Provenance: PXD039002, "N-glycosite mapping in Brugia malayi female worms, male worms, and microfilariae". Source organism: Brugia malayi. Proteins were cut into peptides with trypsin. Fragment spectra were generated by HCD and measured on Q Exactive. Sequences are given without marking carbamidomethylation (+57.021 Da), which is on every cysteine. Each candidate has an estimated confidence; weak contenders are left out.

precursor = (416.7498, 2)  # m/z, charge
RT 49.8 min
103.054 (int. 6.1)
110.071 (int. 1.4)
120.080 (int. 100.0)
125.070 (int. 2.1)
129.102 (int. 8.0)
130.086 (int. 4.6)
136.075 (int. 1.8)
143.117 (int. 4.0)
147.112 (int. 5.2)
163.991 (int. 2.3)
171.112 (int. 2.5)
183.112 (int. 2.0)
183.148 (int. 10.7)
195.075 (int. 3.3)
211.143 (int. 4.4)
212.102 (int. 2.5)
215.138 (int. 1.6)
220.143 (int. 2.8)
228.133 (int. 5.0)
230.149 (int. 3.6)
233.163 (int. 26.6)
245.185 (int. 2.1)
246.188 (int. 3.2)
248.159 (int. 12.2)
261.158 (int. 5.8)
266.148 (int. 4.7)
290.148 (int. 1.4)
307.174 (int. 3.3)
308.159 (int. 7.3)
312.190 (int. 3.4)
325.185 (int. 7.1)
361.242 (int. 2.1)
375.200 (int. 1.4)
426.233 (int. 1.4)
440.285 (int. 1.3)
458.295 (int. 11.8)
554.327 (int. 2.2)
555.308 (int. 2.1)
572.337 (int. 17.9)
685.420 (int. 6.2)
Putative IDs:
1. FLNPITK (99%)
Molecular formula: C40H65N9O10 | Calculated monoisotopic mass: 831.4854 Da | Backbone bonds with an ion: 6 of 6 | Taxon: Brugia malayi | Neutral mass: 831.485 Da | Stretches of unproven order: none
Interpreted peaks: 120.08 [immonium F] | 233.16 [a2+] | 572.34 [y5+] | 248.16 [y2+] | 458.30 [y4+] | 183.15 [int PI-CO] | 129.10 [y1-H2O+] | 325.19 [int LNP] | 685.42 [y6+] | 261.16 [b2+] | 147.11 [y1+] | 228.13 [int LN] | 130.09 [y1-NH3+] | 211.14 [int PI] | 230.15 [y2-H2O+] | 312.19 [int PIT] | 212.10 [int NP] | 554.33 [y5-H2O+] | 361.24 [y3+] | 555.31 [y5-NH3+] | 215.14 [int IT] | 375.20 [b3+] | 426.23 [int NPIT] | 440.29 [y4-H2O+]